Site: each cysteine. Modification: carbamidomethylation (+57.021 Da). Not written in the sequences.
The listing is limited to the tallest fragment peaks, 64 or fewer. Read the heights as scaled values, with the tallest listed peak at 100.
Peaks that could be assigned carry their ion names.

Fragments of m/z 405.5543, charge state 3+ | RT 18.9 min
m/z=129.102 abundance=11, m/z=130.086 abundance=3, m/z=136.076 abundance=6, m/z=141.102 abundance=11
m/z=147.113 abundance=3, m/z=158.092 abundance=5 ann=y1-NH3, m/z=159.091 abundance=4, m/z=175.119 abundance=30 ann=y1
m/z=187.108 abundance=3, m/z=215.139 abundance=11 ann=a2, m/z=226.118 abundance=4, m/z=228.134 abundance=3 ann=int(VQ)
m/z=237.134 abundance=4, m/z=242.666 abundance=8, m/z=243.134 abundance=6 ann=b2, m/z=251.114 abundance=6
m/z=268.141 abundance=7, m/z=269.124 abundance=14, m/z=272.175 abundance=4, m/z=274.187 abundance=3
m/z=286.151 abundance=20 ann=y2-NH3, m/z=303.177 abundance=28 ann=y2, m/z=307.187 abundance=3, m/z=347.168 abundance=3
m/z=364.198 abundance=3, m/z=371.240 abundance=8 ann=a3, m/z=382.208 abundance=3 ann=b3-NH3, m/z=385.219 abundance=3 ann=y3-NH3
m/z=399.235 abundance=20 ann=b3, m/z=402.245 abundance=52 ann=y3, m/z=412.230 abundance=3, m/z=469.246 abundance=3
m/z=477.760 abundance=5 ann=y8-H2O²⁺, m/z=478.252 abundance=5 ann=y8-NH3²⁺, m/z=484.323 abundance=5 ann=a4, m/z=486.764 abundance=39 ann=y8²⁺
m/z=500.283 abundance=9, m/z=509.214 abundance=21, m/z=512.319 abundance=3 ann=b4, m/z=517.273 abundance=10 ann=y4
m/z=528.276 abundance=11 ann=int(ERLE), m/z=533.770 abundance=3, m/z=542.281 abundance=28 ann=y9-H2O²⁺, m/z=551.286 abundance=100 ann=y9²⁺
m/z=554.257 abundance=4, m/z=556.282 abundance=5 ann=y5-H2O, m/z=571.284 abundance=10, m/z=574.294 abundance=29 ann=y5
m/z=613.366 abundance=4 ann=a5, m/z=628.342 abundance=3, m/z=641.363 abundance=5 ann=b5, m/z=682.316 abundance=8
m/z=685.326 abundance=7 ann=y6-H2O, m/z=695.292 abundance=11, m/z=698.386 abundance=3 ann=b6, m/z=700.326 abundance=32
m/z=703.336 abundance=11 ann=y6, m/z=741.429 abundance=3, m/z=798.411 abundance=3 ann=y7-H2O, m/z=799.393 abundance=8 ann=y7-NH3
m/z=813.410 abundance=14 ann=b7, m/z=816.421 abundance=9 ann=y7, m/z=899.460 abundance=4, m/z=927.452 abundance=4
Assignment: LERLEGDVQR, probability 0.99
Monoisotopic mass: 1213.6415 Da
Precursor mass error: -0.4 ppm
Neutral mass: 1213.641 Da
Residues the ladder does not order: none

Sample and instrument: The sample derives from Homo sapiens. Sample details: clinical group: histologically normal; time: fetal; material: ovary; extract: basic reversed-phase peptide fractionation; method: basic reversed-phase fractionation, LTQ Orbitrap Elite; fraction: 24. Digestion of the proteins employed trypsin. Fragmentation | HCD.